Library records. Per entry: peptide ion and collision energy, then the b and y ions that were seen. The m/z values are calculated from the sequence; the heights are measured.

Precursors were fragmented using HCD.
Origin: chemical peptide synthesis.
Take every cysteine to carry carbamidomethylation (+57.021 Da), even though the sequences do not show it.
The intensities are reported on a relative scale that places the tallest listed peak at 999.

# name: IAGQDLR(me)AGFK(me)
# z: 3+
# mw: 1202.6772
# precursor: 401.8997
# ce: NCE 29
[161.128,80] (y1)
[185.128,80] (b2)
[308.197,10] (y2)
[360.232,320] (y6++)
[365.218,20] (y3)
[417.745,40] (y7++)
[436.255,50] (y4)
[481.775,50] (y8++)
[510.285,669] (y9++)
[545.804,999] (y10++)
[606.372,10] (y5)
[719.456,40] (y6)
[834.483,40] (y7)
$$$$

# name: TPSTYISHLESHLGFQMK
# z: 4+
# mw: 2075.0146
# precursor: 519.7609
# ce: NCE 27
[136.075,78] (imm(Y))
[147.113,78] (y1)
[199.108,337] (b2)
[278.153,52] (y2)
[286.140,26] (b3)
[362.197,130] (y6++)
[387.187,26] (b4)
[406.212,26] (y3)
[430.726,65] (y7++)
[442.892,156] (y11+++)
[444.217,52] (b8++)
[451.886,78] (b12+++)
[471.903,52] (y12+++)
[474.242,143] (y8++)
[489.581,39] (b13+++)
[508.588,26] (b14+++)
[509.598,78] (y13+++)
[538.763,65] (y9++)
[550.251,52] (b5)
[553.280,65] (y4)
[557.611,39] (b15+++)
[563.952,285] (y14+++)
[565.280,39] (b10++)
[595.305,246] (y10++)
[597.635,311] (y15+++)
[600.297,91] (b16+++)
[608.796,26] (b11++)
[610.302,571] (y5)
[626.645,999] (y16+++)
[658.996,623] (y17+++)
[663.335,130] (b6)
[663.835,272] (y11++)
[677.325,130] (b12++)
[707.351,376] (y12++)
[723.386,182] (y6)
[750.367,26] (b7)
[763.893,208] (y13++)
[835.912,13] (b15++)
[845.424,260] (y14++)
[860.445,13] (y7)
[887.426,13] (b8)
[895.948,78] (y15++)
[899.942,26] (b16++)
[939.464,78] (y16++)
[947.477,26] (y8)
[1076.519,39] (y9)
[1189.603,13] (y10)
[1216.584,13] (b11)
$$$$

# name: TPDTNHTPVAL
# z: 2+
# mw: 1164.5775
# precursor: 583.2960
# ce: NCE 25
[132.102,190] (y1)
[199.108,80] (b2)
[203.139,509] (y2)
[302.207,10] (y3)
[314.135,50] (b3)
[333.646,20] (b6++)
[384.170,130] (b7++)
[399.260,260] (y4)
[415.182,20] (b4)
[432.696,80] (b8++)
[482.230,999] (b9++)
[500.308,50] (y5)
[517.749,799] (b10++)
[529.225,10] (b5)
[532.772,270] (y10++)
[637.367,20] (y6)
[666.284,110] (b6)
[751.410,20] (y7)
[767.332,390] (b7)
[852.457,30] (y8)
[963.453,529] (b9)
[967.484,110] (y9)
[1034.490,220] (b10)
[1064.537,20] (y10)
$$$$

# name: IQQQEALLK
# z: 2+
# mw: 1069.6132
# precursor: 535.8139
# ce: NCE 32
[147.113,240] (y1)
[242.150,480] (b2)
[260.197,200] (y2)
[351.213,10] (y6++)
[370.208,70] (b3)
[373.281,140] (y3)
[444.318,210] (y4)
[479.272,80] (y8++)
[573.361,180] (y5)
[627.310,20] (b5)
[698.347,30] (b6)
[701.419,300] (y6)
[829.478,999] (y7)
[957.536,150] (y8)
$$$$

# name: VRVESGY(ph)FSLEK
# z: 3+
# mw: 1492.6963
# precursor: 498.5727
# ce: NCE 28
[147.113,270] (y1)
[242.648,20] (b4++)
[256.177,190] (b2)
[276.155,320] (y2)
[286.164,20] (b5++)
[312.174,220] (y5++)
[314.674,20] (b6++)
[355.245,110] (b3)
[389.239,290] (y3)
[436.189,170] (b7++)
[462.199,210] (y7++)
[476.271,969] (y4)
[484.288,579] (b4)
[505.715,160] (y8++)
[571.320,250] (b5)
[623.340,999] (y5)
[628.341,769] (b6)
[697.821,160] (y11++)
[866.370,360] (y6)
[871.371,609] (b7)
[923.391,210] (y7)
[1010.423,130] (y8)
[1018.439,30] (b8)
[1105.471,70] (b9)
$$$$

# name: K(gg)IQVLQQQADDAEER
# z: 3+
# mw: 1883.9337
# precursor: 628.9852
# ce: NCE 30
[175.119,90] (y1)
[242.648,20] (b3++)
[292.182,10] (b4++)
[304.162,160] (y2)
[348.724,70] (b5++)
[356.229,110] (b2)
[412.753,70] (b6++)
[433.204,70] (y3)
[476.782,70] (b7++)
[484.288,230] (b3)
[504.241,250] (y4)
[531.228,20] (y9++)
[540.812,70] (b8++)
[583.356,549] (b4)
[619.268,340] (y5)
[651.800,20] (y11++)
[696.440,460] (b5)
[734.295,659] (y6)
[805.332,999] (y7)
[824.499,250] (b6)
[933.391,430] (y8)
[952.557,70] (b7)
[1061.449,200] (y9)
[1189.508,30] (y10)
$$$$

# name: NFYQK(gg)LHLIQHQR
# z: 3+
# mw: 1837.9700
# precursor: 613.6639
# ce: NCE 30
[175.119,50] (y1)
[262.119,170] (b2)
[303.178,40] (y2)
[425.182,70] (b3)
[440.236,50] (y3)
[466.265,60] (y7++)
[522.807,70] (y8++)
[568.295,120] (y4)
[643.876,180] (y9++)
[681.379,110] (y5)
[707.905,180] (y10++)
[789.437,999] (y11++)
[794.463,150] (y6)
[862.971,120] (y12++)
[931.522,90] (y7)
[1044.606,40] (y8)
$$$$

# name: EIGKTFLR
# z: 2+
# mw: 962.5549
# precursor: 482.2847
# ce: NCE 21
[175.119,130] (y1)
[243.134,230] (b2)
[288.203,30] (y2)
[332.711,40] (y5++)
[361.221,470] (y6++)
[417.763,360] (y7++)
[428.250,30] (b4)
[435.271,140] (y3)
[529.298,20] (b5)
[536.319,579] (y4)
[664.414,70] (y5)
[721.436,999] (y6)
[789.451,40] (b7)
$$$$

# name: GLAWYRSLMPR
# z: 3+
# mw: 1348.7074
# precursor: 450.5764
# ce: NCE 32
[171.113,120] (b2)
[175.119,40] (y1)
[242.150,20] (b3)
[272.172,40] (y2)
[380.218,20] (y6++)
[403.212,20] (y3)
[461.750,170] (y7++)
[516.296,10] (y4)
[554.790,330] (y8++)
[590.308,999] (y9++)
[603.328,60] (y5)
$$$$

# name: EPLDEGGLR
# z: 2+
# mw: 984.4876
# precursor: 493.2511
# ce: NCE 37
[175.119,240] (y1)
[227.103,20] (b2)
[288.203,40] (y2)
[345.224,100] (y3)
[402.246,909] (y4)
[428.730,40] (y8++)
[531.289,819] (y5)
[646.315,999] (y6)
[759.400,519] (y7)
[856.452,20] (y8)
$$$$

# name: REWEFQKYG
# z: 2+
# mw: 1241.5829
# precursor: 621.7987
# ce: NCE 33
[239.103,180] (y2)
[286.151,50] (b2)
[301.140,20] (b4++)
[367.198,180] (y3)
[374.674,20] (b5++)
[472.230,90] (b3)
[502.751,20] (b7++)
[584.283,440] (b8++)
[601.273,579] (b4)
[748.341,569] (b5)
[876.400,999] (b6)
[1004.495,390] (b7)
$$$$

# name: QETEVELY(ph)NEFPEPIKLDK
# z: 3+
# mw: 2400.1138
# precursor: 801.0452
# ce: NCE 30
[147.113,90] (y1)
[258.108,120] (b2)
[262.140,100] (y2)
[357.231,40] (y6++)
[359.156,60] (b3)
[375.224,130] (y3)
[470.279,270] (y8++)
[488.199,40] (b4)
[503.319,140] (y4)
[543.813,100] (y9++)
[587.267,30] (b5)
[665.356,30] (y11++)
[713.456,549] (y6)
[716.310,90] (b6)
[786.871,80] (y12++)
[829.394,30] (b7)
[842.498,100] (y7)
[843.413,110] (y13++)
[907.934,130] (y14++)
[939.551,999] (y8)
[957.468,150] (y15++)
[1072.514,140] (y17++)
[1086.619,200] (y9)
[1137.035,30] (y18++)
[1215.662,50] (y10)
[1329.705,60] (y11)
$$$$

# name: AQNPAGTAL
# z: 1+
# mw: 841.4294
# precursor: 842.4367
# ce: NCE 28
[200.103,80] (b2)
[314.146,160] (b3)
[411.199,40] (b4)
[482.236,130] (b5)
[529.298,999] (y6)
[539.257,110] (b6)
[640.305,220] (b7)
[643.341,230] (y7)
[711.342,170] (b8)
$$$$

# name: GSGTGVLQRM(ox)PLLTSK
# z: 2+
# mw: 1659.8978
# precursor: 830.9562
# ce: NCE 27
[147.113,380] (y1)
[234.145,639] (y2)
[335.193,999] (y3)
[448.277,250] (y4)
[607.322,240] (b12++)
[658.413,460] (y6)
[663.864,210] (b13++)
[679.895,140] (y12++)
[714.387,200] (b14++)
[758.929,170] (y14++)
[856.464,160] (b9)
[961.550,130] (y8)
[1003.499,390] (b10)
[1089.609,130] (y9)
[1202.693,140] (y10)
[1213.636,420] (b12)
[1326.720,749] (b13)
[1427.767,340] (b14)
$$$$